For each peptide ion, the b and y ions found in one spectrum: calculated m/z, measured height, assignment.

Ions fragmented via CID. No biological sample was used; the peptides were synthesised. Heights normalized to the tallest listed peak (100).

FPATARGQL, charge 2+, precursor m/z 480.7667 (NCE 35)
237.1452 0.2 <y4 2+>;
245.1284 14.8 <b2>;
260.1605 0.7 <y2>;
316.1656 7.2 <b3>;
317.1819 1.5 <y3>;
323.1876 0.7 <y6 2+>;
351.1901 0.9 <b7 2+>;
358.7061 1.9 <y7 2+>;
407.2325 100.0 <y8 2+>;
415.2194 21.8 <b8 2+>;
417.2133 4.2 <b4>;
473.2831 5.5 <y4>;
488.2504 0.7 <b5>;
544.3202 12.4 <y5>;
644.3515 2.5 <b6>;
645.3679 22.5 <y6>;
701.3729 1.2 <b7>;
716.4050 46.3 <y7>;
813.4577 6.3 <y8>;
829.4315 2.3 <b8>

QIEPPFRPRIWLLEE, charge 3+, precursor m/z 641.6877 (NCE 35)
242.1499 2.8 <b2>;
277.1030 5.0 <y2>;
371.1925 1.6 <b3>;
390.1871 2.1 <y3>;
434.7374 0.4 <b7 2+>;
468.2453 0.4 <b4>;
479.7715 0.5 <y7 2+>;
483.2638 0.5 <b8 2+>;
503.2711 1.8 <y4>;
528.2979 1.3 <y8 2+>;
561.3143 0.6 <b9 2+>;
565.2980 0.3 <b5>;
606.3484 3.2 <y9 2+>;
679.8826 0.7 <y10 2+>;
689.3505 0.8 <y5>;
710.8961 0.4 <b11 2+>;
712.3665 0.4 <b6>;
728.4090 4.8 <y11 2+>;
767.4380 0.8 <b12 2+>;
776.9354 100.0 <y12 2+>;
802.4345 1.2 <y6>;
823.9801 7.0 <b13 2+>;
841.4567 68.3 <y13 2+>;
868.4676 1.1 <b7>;
888.5014 9.8 <b14 2+>;
897.9987 2.1 <y14 2+>;
958.5356 0.1 <y7>;
1055.5884 1.5 <y8>

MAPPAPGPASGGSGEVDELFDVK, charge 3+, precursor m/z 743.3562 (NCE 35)
246.1812 5.6 <y2>;
300.1376 1.8 <b3>;
311.1840 0.5 <y5 2+>;
361.2082 16.7 <y3>;
375.7053 0.9 <y6 2+>;
397.1904 4.1 <b4>;
433.2187 0.4 <y7 2+>;
468.2275 100.0 <b5>;
482.7529 5.1 <y8 2+>;
508.2766 32.3 <y4>;
565.2803 2.2 <b6>;
575.7850 3.1 <y10 2+>;
619.3010 3.2 <y11 2+>;
621.3607 9.1 <y5>;
622.3018 6.4 <b7>;
647.8117 3.7 <y12 2+>;
676.3224 44.2 <y13 2+>;
719.8384 10.5 <y14 2+>;
750.4033 6.9 <y6>;
790.3916 5.6 <b9>;
832.3941 6.4 <y17 2+>;
865.4302 41.3 <y7>;
877.4236 6.1 <b10>;
916.4391 3.5 <y19 2+>;
964.4986 22.9 <y8>;
964.9655 22.9 <y20 2+>;
1049.0104 1.2 <y22 2+>;
1078.4987 3.4 <b13>;
1093.5411 3.7 <y9>;
1135.5200 1.9 <b14>;
1150.5626 5.3 <y10>;
1237.5947 1.5 <y11>;
1264.5626 3.8 <b15>;
1294.6161 1.2 <y12>;
1351.6376 1.6 <y13>;
1363.6311 1.3 <b16>;
1438.6697 0.3 <y14>;
1606.7595 0.1 <y16>;
1607.7006 0.9 <b18>;
1720.7847 0.4 <b19>

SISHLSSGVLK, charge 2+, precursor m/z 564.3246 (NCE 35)
201.1234 2.7 <b2>;
252.1630 0.2 <y5 2+>;
260.1969 4.8 <y2>;
269.6528 0.1 <b5 2+>;
288.1554 1.5 <b3>;
295.6790 0.1 <y6 2+>;
313.1689 0.1 <b6 2+>;
359.2653 0.6 <y3>;
416.2867 2.6 <y4>;
420.7505 32.7 <y8 2+>;
425.2143 8.1 <b4>;
434.7298 0.3 <b9 2+>;
464.2665 100.0 <y9 2+>;
491.2718 0.3 <b10 2+>;
503.3188 5.7 <y5>;
520.8086 7.1 <y10 2+>;
538.2984 18.2 <b5>;
590.3508 37.0 <y6>;
625.3304 3.7 <b6>;
703.4349 38.4 <y7>;
712.3624 1.6 <b7>;
769.3839 1.5 <b8>;
840.4938 10.9 <y8>;
868.4523 13.2 <b9>;
927.5258 29.4 <y9>;
981.5364 11.8 <b10>